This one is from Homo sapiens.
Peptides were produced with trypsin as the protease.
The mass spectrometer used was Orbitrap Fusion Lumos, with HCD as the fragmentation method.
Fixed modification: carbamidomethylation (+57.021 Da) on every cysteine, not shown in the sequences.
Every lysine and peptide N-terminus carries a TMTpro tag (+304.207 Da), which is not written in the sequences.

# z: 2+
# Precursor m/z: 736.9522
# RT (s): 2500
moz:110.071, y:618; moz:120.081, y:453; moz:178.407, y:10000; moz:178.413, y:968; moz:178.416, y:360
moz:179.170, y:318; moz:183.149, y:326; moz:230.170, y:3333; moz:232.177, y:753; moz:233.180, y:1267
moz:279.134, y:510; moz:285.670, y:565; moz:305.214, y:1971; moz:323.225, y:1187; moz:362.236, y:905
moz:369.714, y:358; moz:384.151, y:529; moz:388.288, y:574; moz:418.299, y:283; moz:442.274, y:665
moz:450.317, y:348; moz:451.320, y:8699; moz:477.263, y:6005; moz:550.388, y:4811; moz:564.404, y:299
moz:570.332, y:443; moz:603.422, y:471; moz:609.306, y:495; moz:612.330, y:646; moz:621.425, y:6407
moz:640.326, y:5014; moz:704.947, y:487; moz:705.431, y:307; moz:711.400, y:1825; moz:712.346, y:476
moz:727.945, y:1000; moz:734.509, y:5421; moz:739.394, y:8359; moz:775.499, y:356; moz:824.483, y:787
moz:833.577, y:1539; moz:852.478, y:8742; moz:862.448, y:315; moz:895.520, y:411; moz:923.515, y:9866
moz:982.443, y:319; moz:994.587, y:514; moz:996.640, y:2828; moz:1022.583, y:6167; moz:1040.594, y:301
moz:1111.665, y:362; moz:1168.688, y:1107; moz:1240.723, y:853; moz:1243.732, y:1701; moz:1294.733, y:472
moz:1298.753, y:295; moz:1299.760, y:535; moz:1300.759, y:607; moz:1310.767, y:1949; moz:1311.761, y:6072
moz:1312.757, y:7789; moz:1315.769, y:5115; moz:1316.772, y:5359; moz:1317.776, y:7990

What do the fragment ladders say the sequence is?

The 2+ precursor ion, m/z 736.9522, has neutral mass 1471.890 Da.

y series, reading in from the C-terminus, initial value water plus a proton (19.018):
y1 451.320: +432.302 = K(+304.21)
y2 550.388: +99.068 = V
y3 621.425: +71.037 = A
y4 734.509: +113.084 = L/I
y5 833.577: +99.068 = V
y6 996.640: +163.063 = Y
y7 1111.665: +115.025 = D
Between the last y ion and the whole peptide (MH+): 361.23 = G with the terminal +304.21

Stepping through the b ions from the N-terminus, beginning from a proton (1.007):
b1 362.236: +361.229 = G with the terminal +304.21
b2 477.263: +115.027 = D
b3 640.326: +163.063 = Y
b4 739.394: +99.068 = V
b5 852.478: +113.084 = L/I
b6 923.515: +71.037 = A
b7 1022.583: +99.068 = V
Last b ion to MH+ minus water: 432.30 = K(+304.21)

The spectrum is assigned to GDYVLAVK, calculated mass 1471.890 Da. The steps do not tell L from I, so the letters chosen there are not shown by the ladders.

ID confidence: 99%
Peak labels: {"intact tag": 305.214, "b1": 362.236, "y1": 451.320, "b2": 477.263, "y2": 550.388, "a3": 612.330, "y3": 621.425, "b3": 640.326, "a4": 711.400, "prec-H2O++": 727.945, "y4": 734.509, "b4": 739.394, "a5": 824.483, "y5": 833.577, "b5": 852.478, "a6": 895.520, "b6": 923.515, "a7": 994.587, "y6": 996.640, "b7": 1022.583, "y7": 1111.665}